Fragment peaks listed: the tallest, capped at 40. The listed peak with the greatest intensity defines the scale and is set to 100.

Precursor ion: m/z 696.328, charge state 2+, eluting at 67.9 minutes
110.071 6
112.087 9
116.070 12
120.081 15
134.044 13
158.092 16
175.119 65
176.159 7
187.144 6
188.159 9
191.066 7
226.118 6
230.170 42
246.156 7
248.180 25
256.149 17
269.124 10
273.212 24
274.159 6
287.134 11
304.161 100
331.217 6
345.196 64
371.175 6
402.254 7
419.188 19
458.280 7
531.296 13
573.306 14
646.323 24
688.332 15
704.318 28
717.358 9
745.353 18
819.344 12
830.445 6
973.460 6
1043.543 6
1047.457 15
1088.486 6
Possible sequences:
* [+229.1629]-N[+0.9840]LDDGIDDER, very strong, 99%
Calculated monoisotopic mass: 1390.6415 Da
Intensity explained: 66%
Cleavages seen: 8 of 9
Observed mass: 1390.641 Da
Order not shown by the fragments: I6-D7
Peak identities: imm(R-17) at 112.09; y1-17 at 158.09; y1 at 175.12; intact tag at 230.17; y2-17 at 287.13; y2 at 304.16; b1 at 345.20; y3 at 419.19; b2 at 458.28; b3 at 573.31; b4 at 688.33; y6 at 704.32; a5 at 717.36; b5 at 745.35; y7 at 819.34; b7 at 973.46; y9 at 1047.46; b8 at 1088.49

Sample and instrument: This sample is of Homo sapiens origin. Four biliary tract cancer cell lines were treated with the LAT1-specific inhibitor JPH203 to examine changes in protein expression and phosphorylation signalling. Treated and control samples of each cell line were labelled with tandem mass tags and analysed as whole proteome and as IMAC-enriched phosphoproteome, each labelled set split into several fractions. Recorded for this sample: strain: KKU-100; material: biliary tract cancer cells; extract: whole proteome. The peptides result from digestion with trypsin. The data come from Q Exactive.